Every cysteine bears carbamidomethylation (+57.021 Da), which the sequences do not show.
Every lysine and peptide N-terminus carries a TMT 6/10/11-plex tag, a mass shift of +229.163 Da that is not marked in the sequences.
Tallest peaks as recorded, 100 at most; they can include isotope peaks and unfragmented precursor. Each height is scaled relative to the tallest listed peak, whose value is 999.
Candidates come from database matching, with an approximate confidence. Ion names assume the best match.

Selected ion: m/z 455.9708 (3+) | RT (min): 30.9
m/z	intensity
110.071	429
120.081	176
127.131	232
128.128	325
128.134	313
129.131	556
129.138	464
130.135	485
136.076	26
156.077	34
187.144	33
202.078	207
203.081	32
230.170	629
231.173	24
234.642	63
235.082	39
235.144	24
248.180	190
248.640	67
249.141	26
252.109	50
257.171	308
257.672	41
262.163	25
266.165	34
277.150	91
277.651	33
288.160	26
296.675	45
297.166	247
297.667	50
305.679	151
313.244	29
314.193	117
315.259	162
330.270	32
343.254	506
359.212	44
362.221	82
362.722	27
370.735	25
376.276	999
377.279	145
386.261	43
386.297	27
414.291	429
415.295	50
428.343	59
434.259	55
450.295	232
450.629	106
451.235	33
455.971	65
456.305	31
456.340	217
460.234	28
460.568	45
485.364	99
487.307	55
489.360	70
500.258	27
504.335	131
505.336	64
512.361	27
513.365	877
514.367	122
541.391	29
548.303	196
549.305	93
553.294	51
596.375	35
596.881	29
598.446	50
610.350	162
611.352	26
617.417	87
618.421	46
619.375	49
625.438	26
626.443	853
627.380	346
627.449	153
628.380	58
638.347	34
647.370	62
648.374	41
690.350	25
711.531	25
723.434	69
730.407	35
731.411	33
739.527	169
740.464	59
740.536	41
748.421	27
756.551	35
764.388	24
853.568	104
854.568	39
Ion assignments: 376.28 (y1) | 257.17 (y2(2+)) | 627.38 (y3) | 314.19 (y3(2+)) | 740.46 (y4) | 370.74 (y4(2+)) | 343.25 (b1) | 414.29 (b2) | 513.37 (b3) | 626.44 (b4) | 739.53 (b5) | 853.57 (b6) | 610.35 (y3-NH3) | 305.68 (y3-NH3(2+)) | 723.43 (y4-NH3) | 362.22 (y4-NH3(2+)) | 487.31 (b7-NH3(2+)) | 315.26 (a1) | 386.30 (a2) | 485.36 (a3) | 598.45 (a4) | 711.53 (a5) | 450.30 (p-NH3(3+)) | 455.97 (p(3+)) | 252.11 (internal NH) | 110.07 (imm(H)) | 230.17 (cleaved tag) | 127.13 (tag reporter) | 128.13 (tag reporter) | 128.13 (tag reporter) | 129.13 (tag reporter) | 129.14 (tag reporter) | 130.14 (tag reporter) | 231.17 (cleaved tag isotope) | 257.67 (y2(2+) isotope) | 362.72 (y4-NH3(2+) isotope) | 377.28 (y1 isotope) | 415.30 (b2 isotope) | 450.63 (p-NH3(3+) isotope) | 456.31 (p(3+) isotope) | 514.37 (b3 isotope) | 611.35 (y3-NH3 isotope) | 627.45 (b4 isotope) | 628.38 (y3 isotope) | 740.54 (b5 isotope) | 854.57 (b6 isotope)
Candidate: IAVIINHK
Estimated probability: 0.99
Modifications: only the fixed ones | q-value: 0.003 | Protein match: N-acetyltransferase (EG352_19035, A0AAD0YZ10) | Protein positions: 72-79 | Measured neutral mass: 1364.891 Da | Stretches of unproven order: none

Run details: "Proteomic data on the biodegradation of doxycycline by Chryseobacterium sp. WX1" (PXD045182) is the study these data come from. Derived from Chryseobacterium sp. P567. Recorded for this sample: strain: WX1; material: cells; time: 24 h; medium: doxycycline degradation medium. The protease here was trypsin. Mass spectrometer Orbitrap Exploris 480, fragmentation HCD.